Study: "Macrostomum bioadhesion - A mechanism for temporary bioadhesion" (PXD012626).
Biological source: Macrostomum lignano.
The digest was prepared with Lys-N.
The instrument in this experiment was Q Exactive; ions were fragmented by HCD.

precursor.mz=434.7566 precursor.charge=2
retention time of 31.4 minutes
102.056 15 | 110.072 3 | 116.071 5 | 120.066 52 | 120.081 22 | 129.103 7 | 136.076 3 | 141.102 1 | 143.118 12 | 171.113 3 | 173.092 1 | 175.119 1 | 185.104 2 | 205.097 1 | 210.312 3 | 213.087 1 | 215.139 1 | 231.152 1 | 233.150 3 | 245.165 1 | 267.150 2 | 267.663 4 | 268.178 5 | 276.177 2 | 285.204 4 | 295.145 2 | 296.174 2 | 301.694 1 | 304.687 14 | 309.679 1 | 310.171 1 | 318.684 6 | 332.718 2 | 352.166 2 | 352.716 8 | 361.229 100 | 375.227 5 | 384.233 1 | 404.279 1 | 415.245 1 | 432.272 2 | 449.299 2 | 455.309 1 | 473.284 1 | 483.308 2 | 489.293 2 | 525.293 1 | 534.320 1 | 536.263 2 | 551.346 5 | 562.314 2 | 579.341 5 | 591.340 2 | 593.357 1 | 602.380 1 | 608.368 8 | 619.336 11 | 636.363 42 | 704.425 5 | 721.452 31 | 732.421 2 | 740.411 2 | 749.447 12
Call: KRFFGIT
ID confidence: firm, 99%
Modified residues: none
Chemical formula: C42H65N11O9
Precursor mass error: +2.3 ppm
Stretches of unproven order: none
Labelled peaks:
120.066: y1 +T
233.150: y2 +I
740.411: y6
285.204: b2 +KR
432.272: b3 +F
579.341: b4 +F
636.363: b5 +G
318.684: b5^2+
749.447: b6 +I
375.227: b6^2+
102.056: y1-H2O
215.139: y2-H2O
268.178: b2-NH3
415.245: b3-NH3
562.314: b4-NH3
619.336: b5-NH3
309.679: b5-H2O^2+
310.171: b5-NH3^2+
732.421: b6-NH3
404.279: a3
551.346: a4
608.368: a5
721.452: a6
143.118: GI-CO internal
171.113: GI internal
205.097: FG internal
267.150: FF-CO internal
295.145: FF internal
352.166: FFG internal
120.081: imm. F